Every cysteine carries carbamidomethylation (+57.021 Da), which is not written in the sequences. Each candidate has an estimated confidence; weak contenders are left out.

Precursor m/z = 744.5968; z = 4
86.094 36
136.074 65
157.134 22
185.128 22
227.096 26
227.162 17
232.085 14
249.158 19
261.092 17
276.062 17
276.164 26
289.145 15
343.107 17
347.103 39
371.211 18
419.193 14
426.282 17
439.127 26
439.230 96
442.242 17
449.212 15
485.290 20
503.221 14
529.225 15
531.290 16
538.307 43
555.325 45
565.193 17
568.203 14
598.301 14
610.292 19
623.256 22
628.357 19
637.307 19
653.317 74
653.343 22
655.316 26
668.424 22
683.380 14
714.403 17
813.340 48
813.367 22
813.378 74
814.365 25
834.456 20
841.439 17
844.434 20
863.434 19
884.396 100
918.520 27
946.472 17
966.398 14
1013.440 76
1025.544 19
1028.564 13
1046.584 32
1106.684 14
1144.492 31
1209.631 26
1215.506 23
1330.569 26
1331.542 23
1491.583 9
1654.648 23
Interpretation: AIAWLLYSAGYLYCDAMEACDVYTR [90%]
Modifications: only the fixed ones | Mass error: +8.1 ppm | Explained intensity: 53% | From protein: Glutaminase 1 (glsA1, Q8XD23) | Residues: 170-194 | Taxon: Escherichia coli | Neutral mass: 2974.358 Da | Order taken from the database: A1-I2, A3-W4, Y7-S8, A9-G10, L12-D15, T24-R25
Annotated peaks:
y2: 276.16
y3: 439.23
y4: 538.31
y5: 653.32
y6: 813.37
y7: 884.40
y8: 1013.44
y9: 1144.49
y10: 1215.51
b2: 185.13
b4: 442.24
b5: 555.33
b6: 668.42
b8: 918.52
b10: 1046.58
b11: 1209.63
b10-H2O: 1028.56
a2: 157.13
internal ME: 261.09
internal CDA: 347.10
internal IAW: 371.21
internal YCD: 439.13
Imm-L/I: 86.09
Imm-Y: 136.07

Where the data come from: The material is from Escherichia coli. Sample conditions: extract: phosphopeptide enrichment. The sample was digested using trypsin. The instrument was TripleTOF 5600.